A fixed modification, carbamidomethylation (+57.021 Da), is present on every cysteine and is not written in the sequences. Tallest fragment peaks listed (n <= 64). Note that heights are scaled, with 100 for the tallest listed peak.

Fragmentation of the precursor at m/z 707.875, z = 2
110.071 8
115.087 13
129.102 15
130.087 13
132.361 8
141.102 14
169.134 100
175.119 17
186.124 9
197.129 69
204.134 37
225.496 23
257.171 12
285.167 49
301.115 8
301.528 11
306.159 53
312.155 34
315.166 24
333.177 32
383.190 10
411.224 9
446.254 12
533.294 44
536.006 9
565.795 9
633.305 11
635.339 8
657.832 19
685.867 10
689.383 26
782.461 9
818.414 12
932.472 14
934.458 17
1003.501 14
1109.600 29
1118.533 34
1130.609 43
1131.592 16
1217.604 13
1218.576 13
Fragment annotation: y1 175.119, a3 257.171, b3 285.167, y2 306.159, y10^2 565.795, y5 633.305, y11-NH3^2 635.339, b8 782.461, y8 934.458, b11 1109.600, y10 1130.609
Peptide call: AGRPVSLTPTEMR
Conf.: 90%
Also possible: none found
Monoisotopic mass: 1413.7398 Da
Explained intensity: 28%
Cleavages seen: 5 of 12
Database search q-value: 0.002
Source protein: Response regulator transcription factor (OGH68_20605, A0ABY6ICE2)
Stretches of unproven order: A1-R3, P4-V5, S6-T8, P9-E11

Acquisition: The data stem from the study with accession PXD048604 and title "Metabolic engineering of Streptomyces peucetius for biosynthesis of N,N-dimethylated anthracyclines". Species sampled: Streptomyces peucetius subsp. caesius. Proteins were proteolysed with trypsin. The instrument was Q Exactive HF, and the fragmentation method was HCD.